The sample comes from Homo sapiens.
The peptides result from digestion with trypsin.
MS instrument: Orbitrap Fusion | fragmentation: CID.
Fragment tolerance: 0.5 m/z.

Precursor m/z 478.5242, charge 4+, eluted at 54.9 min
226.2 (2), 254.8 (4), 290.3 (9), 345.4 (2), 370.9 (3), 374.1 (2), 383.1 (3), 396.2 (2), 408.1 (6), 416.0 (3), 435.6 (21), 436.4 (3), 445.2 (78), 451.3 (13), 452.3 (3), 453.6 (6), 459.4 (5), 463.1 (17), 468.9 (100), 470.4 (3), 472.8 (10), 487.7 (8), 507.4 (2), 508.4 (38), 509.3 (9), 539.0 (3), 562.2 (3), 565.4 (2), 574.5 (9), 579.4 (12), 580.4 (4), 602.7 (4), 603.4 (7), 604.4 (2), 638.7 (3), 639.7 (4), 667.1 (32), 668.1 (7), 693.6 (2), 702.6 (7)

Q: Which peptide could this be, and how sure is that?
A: [TMTpro]-LGQGAHHAAGQAGK[TMTpro]
How sure: 0.99

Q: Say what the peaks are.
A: 451.3 is y1, 508.4 is y2, 579.4 is y3, 290.3 is y3^2, 603.4 is b3, 539.0 is b8^2, 574.5 is b9^2, 667.1 is b11^2, 445.2 is b11^3, 702.6 is b12^2, 468.9 is b12^3, 452.3 is y1 13C, 509.3 is y2 13C, 580.4 is y3 13C, 604.4 is b3 13C

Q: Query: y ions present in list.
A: y1, y2 and y3.

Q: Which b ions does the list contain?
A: b3, b8, b9, b11 and b12.

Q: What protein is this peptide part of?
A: Suprabasin (SBSN, Q6UWP8), residues 512 to 525.